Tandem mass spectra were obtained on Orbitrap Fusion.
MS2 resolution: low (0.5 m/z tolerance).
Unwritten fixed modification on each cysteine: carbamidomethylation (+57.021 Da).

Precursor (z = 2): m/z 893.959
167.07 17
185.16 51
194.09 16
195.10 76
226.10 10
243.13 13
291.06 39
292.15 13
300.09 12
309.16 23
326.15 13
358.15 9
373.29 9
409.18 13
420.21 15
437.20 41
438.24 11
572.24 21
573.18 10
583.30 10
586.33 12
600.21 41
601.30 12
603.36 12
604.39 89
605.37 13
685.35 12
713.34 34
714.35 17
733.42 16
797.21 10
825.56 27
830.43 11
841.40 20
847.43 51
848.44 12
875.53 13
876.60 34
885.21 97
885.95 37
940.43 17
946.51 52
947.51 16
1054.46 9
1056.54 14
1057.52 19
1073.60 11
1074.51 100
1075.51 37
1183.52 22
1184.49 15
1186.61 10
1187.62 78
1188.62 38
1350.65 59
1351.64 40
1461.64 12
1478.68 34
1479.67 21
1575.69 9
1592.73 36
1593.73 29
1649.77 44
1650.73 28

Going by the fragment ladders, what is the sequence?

Precursor: m/z 893.959; charge: 2+; neutral mass: 1785.903 Da.

Stepping through the y ions from the C-terminus, beginning from water plus a proton (19.018):
y(n) 185.16: +166.14 = a gap, not read here
y(n) 604.39: +419.23 = a gap, not read here
y(n) 733.42: +129.03 = E
y(n) 847.43: +114.01 = N
y(n) 946.51: +99.08 = V
y(n) 1074.51: +128.00 = K/Q
y(n) 1187.62: +113.11 = L/I
y(n) 1350.65: +163.03 = Y
y(n) 1478.68: +128.03 = K/Q
y(n) 1592.73: +114.05 = N
y(n) 1649.77: +57.04 = G
Remaining mass between the last y ion and MH+: 137.14 = H

b ladder as read from the N-terminus, with a proton (1.007) as the base:
b2 195.10: +194.09 = a gap that fits G + H, or P + P (order open)
b3 309.16: +114.06 = N
b4 437.20: +128.04 = K/Q
b5 600.21: +163.01 = Y
b6 713.34: +113.13 = L/I
b7 841.40: +128.06 = K/Q
b8 940.43: +99.03 = V
b9 1054.46: +114.03 = N
b10 1183.52: +129.06 = E

What the steps support is HGN(K/Q)YL(K/Q)VNE{419.23}{166.14}; they leave the rest open. L = Leu or Ile.

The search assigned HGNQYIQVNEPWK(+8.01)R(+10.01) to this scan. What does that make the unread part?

419.23 = PWK(+8.01) (calculated 419.241)
166.14 = R(+10.01) (calculated 166.109)
The peptide's calculated mass is 1785.903 Da.

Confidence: 99%
Peaks accounted for:
167.07 a2 or y1-H2O
185.16 y1
195.10 b2
291.06 b3-H2O
309.16 b3
409.18 a4
420.21 b4-NH3
437.20 b4
438.24 b4 M+1
572.24 a5
583.30 b5-NH3
586.33 y4-H2O
600.21 b5
601.30 b5 M+1
604.39 y4
605.37 y4 M+1
685.35 a6
713.34 b6
714.35 b6 M+1
733.42 y5
797.21 y12²⁺
825.56 y13²⁺
830.43 y6-NH3
841.40 b7
847.43 y6
848.44 y6 M+1
885.21 precursor-H2O²⁺
940.43 b8
946.51 y7
947.51 y7 M+1
1054.46 b9
1056.54 y8-H2O
1057.52 y8-NH3
1074.51 y8
1075.51 y8 M+1
1183.52 b10
1184.49 b10 M+1
1187.62 y9
1188.62 y9 M+1
1350.65 y10
1351.64 y10 M+1
1461.64 y11-NH3
1478.68 y11
1479.67 y11 M+1
1575.69 y12-NH3
1592.73 y12
1593.73 y12 M+1
1649.77 y13
1650.73 y13 M+1